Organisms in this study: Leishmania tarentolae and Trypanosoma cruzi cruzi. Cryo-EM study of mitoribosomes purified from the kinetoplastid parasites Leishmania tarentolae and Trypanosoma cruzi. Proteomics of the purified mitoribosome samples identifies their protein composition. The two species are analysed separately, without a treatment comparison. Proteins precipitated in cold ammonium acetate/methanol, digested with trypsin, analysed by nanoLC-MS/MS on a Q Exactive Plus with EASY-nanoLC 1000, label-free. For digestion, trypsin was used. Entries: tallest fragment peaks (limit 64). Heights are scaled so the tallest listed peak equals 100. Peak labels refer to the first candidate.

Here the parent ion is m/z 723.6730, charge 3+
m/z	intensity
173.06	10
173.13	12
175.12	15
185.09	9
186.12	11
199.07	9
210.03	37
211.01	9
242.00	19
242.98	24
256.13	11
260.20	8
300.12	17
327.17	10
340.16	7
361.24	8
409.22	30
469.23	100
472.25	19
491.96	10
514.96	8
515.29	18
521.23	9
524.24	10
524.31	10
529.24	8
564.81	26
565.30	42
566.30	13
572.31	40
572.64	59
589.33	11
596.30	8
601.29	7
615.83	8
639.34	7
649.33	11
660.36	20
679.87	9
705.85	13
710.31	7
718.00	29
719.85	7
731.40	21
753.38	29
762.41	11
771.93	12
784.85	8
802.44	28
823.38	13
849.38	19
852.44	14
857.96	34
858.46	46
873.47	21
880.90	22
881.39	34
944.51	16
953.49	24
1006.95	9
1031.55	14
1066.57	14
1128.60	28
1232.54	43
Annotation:
- y(1), 175.12
- y(3), 409.22
- y(8)^2+, 469.23
- b(4), 472.25
- y(4), 524.24
- b(5), 601.29
- y(6), 710.31
- parent-NH3^3+, 718.00
- y(14)^2+, 784.85
- b(15)^2+, 823.38
- y(15)^2+, 849.38
- b(16)^2+, 880.90
- b(16)^2+ iso1, 881.39
- y(18)^2+, 1006.95
- b(11), 1232.54
Likeliest peptide: RSLDENGFPTDARADDYAR
Match probability: 0.90
Elemental formula: C90H137N29O34 | Mass error: +4.1 ppm | Matched intensity: 30% | Bond coverage: 8 of 18